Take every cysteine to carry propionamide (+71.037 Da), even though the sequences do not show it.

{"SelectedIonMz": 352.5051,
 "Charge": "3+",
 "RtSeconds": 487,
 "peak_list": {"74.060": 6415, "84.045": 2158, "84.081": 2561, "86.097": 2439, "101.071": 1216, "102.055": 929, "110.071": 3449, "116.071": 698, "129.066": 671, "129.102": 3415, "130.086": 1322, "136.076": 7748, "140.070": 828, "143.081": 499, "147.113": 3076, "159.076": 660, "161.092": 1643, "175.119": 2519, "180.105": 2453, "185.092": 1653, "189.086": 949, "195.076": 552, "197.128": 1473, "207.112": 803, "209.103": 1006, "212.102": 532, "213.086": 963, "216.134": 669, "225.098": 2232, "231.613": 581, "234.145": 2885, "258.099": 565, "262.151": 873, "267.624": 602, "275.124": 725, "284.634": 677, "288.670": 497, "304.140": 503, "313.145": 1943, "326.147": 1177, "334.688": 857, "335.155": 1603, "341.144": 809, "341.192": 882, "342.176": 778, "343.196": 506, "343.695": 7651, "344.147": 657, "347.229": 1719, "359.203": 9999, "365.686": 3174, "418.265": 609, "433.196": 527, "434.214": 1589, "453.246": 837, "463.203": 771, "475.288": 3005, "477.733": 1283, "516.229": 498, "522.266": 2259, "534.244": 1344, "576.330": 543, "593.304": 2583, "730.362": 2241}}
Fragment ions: y_1+ 175.119 | y_2+ 262.151 | y_3+ 359.203 | y_3++ 180.105 | y_4+ 522.266 | y_5+ 593.304 | y_6+ 730.362 | y_6++ 365.686 | y_7++ 434.214 | y_8++ 477.733 | b_2+ 189.086 | b_3+ 326.147 | b_4+ 463.203 | b_5+ 534.244 | b_5++ 267.624 | y_3-H2O+ 341.192 | y_3-NH3+ 342.176 | b_5-H2O+ 516.229 | a_1+ 74.060 | a_2+ 161.092 | int(PS) 185.092 | int(HA) 209.103 | int(SH) 225.098 | int(HH) 275.124 | int(SHHA) 433.196 | imm H 110.071 | imm Y 136.076
Top hit: TSHHAYPSR
Reliability: secure
Competing matches: none close
Modified residues: none
Formula: C45H66N16O14
Monoisotopic mass: 1054.4944 Da
Precursor mass error: -0.9 ppm
Intensity explained: 54%
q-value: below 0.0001
Organism: Bos taurus
Neutral mass: 1054.493 Da

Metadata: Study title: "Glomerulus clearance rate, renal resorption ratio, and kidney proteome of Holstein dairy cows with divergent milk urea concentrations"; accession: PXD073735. The sample was taken from Bos taurus. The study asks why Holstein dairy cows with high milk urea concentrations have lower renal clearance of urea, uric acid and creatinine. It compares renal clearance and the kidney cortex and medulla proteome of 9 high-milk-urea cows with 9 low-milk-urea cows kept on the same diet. Protease for the digest: trypsin. Instrument of acquisition: Q Exactive HF.